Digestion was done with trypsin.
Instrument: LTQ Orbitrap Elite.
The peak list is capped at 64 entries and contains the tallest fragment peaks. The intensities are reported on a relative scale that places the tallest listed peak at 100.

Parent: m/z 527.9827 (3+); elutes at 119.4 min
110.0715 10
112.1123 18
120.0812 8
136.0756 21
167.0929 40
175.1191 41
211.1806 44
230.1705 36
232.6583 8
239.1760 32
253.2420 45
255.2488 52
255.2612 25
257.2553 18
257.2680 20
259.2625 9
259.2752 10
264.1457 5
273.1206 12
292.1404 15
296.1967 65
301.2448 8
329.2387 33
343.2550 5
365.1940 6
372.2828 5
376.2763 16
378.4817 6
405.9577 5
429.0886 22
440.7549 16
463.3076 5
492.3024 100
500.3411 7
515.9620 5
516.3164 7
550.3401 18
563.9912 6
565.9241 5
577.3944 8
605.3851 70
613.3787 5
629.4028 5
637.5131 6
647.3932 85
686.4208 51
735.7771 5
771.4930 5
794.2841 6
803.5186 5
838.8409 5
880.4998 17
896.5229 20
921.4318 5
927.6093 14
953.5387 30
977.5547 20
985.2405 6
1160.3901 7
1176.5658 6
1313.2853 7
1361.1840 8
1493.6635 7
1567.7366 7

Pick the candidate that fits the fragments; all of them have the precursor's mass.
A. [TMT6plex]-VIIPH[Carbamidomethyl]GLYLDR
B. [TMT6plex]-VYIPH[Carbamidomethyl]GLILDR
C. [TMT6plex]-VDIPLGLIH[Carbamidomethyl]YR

The answer is [TMT6plex]-VYIPH[Carbamidomethyl]GLILDR, option B.

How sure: 0.90
Fragment matches:
175.1191  y1+ +R
516.3164  y4+ +ILD
629.4028  y5+ +L
686.4208  y6+ +G
880.4998  y7+ +H[Carbamidomethyl]
440.7549  y7++
977.5547  y8+ +P
329.2387  b1+ +[TMT6plex]-V
492.3024  b2+ +Y
605.3851  b3+ +I
896.5229  b5+ +PH[Carbamidomethyl]
953.5387  b6+ +G
273.1206  y2-NH3+
301.2448  a1+
577.3944  a3+
365.1940  internal H[Carbamidomethyl]GL
110.0715  imm H
136.0756  imm Y
230.1705  tag ion